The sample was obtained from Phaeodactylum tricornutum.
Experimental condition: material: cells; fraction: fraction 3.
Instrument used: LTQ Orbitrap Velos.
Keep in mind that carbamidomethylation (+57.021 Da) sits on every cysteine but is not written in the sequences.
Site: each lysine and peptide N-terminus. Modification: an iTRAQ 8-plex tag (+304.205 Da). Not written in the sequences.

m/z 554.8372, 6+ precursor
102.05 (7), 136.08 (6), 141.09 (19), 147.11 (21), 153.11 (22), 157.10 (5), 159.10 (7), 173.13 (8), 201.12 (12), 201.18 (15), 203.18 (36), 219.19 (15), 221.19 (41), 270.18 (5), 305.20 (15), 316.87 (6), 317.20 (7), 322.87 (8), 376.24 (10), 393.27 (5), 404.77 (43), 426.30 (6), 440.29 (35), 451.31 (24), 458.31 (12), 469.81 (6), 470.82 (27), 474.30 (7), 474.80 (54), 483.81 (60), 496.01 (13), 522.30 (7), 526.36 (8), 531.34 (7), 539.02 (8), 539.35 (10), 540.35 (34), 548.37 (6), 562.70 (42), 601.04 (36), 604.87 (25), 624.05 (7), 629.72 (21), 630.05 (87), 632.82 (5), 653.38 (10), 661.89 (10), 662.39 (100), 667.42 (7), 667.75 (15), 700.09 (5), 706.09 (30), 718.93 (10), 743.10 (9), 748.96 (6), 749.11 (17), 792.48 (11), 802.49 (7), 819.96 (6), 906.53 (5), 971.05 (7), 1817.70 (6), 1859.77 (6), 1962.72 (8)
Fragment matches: {"y1": 451.31, "y3(2+)": 470.82, "y4(3+)": 458.31, "y5(3+)": 496.01, "y6(3+)": 539.02, "y7(3+)": 562.70, "y8(3+)": 601.04, "y9(3+)": 630.05, "y10(3+)": 667.75, "y11(3+)": 706.09, "y12(3+)": 749.11, "b1": 376.24, "b2(2+)": 404.77, "b3(2+)": 440.29, "b4(2+)": 483.81, "b5(2+)": 540.35, "b6(2+)": 604.87, "b7(2+)": 662.39, "b8(2+)": 718.93, "b10(2+)": 819.96, "b4-H2O(2+)": 474.80, "b5-H2O(2+)": 531.34, "b7-H2O(2+)": 653.38, "int SI-CO": 173.13, "int SI": 201.12, "immonium E": 102.05, "whole tag": 305.20, "y6(3+) isotope": 539.35}
ID: AKASIEDLSDAELKGKK, firm, 99%
PTMs: only the fixed ones | Calculated monoisotopic mass: 3323.0053 Da | Precursor error: -7.8 ppm | Matched intensity: 67% | Neutral mass: 3322.980 Da | Residues the ladder does not order: G15-K16